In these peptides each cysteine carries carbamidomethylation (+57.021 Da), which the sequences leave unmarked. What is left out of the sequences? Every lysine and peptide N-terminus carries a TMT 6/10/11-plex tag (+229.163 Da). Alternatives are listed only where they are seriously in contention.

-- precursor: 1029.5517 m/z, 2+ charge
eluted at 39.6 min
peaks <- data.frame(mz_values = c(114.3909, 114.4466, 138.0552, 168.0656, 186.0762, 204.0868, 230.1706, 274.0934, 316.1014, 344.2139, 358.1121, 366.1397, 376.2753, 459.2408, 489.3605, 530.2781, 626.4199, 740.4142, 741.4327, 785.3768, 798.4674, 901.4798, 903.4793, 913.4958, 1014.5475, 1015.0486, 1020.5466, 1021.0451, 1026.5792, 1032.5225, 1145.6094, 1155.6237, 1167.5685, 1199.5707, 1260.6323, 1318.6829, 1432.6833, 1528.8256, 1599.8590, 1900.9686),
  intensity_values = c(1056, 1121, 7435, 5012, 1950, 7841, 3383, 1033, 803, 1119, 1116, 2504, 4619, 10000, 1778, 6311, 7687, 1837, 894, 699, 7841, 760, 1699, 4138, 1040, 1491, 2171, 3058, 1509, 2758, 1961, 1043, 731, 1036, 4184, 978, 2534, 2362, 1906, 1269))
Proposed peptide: NDAPLYEIN(deam)GDHLK
Probability correct: 99%
Alternative assignments: none close
Modified residues: deamidation on N9 | Theoretical neutral mass: 2057.0835 Da | Precursor mass error: +2.6 ppm | Share of listed intensity explained: 67% | Bond coverage: 11 of 13 | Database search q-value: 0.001 | Protein match: Glypican 4 (Gpc4, Q642B0) | Protein positions: 45-58 | Stretches of unproven order: P4-L5, G10-D11
What each peak is:
- tag ion, 230.1706
- b1, 344.2139
- y1, 376.2753
- b2, 459.2408
- y2, 489.3605
- b3, 530.2781
- y3, 626.4199
- b5, 740.4142
- b12 2+, 785.3768
- y5, 798.4674
- b6, 903.4793
- y6, 913.4958
- prec-H2O 2+, 1020.5466
- prec-NH3 2+, 1021.0451
- y7, 1026.5792
- b7, 1032.5225
- b8, 1145.6094
- y8, 1155.6237
- b9, 1260.6323
- y9, 1318.6829
- b11, 1432.6833
- y11, 1528.8256
- y12, 1599.8590

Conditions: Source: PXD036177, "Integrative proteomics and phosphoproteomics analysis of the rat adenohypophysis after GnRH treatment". Sampled organism(s): Rattus norvegicus. Sample details: material: adenohypophysis; multiplexed conditions: negative control and GnRH (gonadorelin) treated. The protein sample was treated with trypsin for digestion. Spectra from Q Exactive HF, fragmentation method HCD.